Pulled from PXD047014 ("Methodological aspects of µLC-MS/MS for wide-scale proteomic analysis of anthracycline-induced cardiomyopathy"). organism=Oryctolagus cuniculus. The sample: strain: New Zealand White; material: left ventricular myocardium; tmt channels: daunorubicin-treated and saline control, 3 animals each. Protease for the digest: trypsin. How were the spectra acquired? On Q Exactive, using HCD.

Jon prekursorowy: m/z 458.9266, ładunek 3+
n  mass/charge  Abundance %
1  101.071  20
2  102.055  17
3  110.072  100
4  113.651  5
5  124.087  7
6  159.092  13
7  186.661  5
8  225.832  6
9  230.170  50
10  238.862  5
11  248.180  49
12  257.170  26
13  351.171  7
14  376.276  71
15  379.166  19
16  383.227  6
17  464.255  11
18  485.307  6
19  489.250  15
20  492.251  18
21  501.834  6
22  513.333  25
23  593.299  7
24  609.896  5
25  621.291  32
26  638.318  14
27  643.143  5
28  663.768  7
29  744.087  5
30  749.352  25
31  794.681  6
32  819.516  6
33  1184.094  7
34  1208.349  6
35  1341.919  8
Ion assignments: 376.28 is y(1) +K(+229.16) | 513.33 is y(2) +H | 257.17 is y(2) 2+ | 379.17 is b(1) +(+229.16)-C(+45.99) | 492.25 is b(2) +I | 621.29 is b(3) +E | 749.35 is b(4) +Q | 351.17 is a(1) | 464.26 is a(2) | 593.30 is a(3) | 101.07 is immonium Q | 102.06 is immonium E | 110.07 is immonium H | 230.17 is intact tag
Assignment: (+229.16)-C(+45.99)IEQLHK(+229.16) [0.98]
Formula: C54[13C]8H105N13[15N]2O15S2
Calculated monoisotopic mass: 1373.7565 Da
Share of listed intensity explained: 69%
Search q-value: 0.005
From protein: Family with sequence similarity 114 member A1 (FAM114A1, A0A5F9DEH3)
Location: 455-461
Order taken from the database: none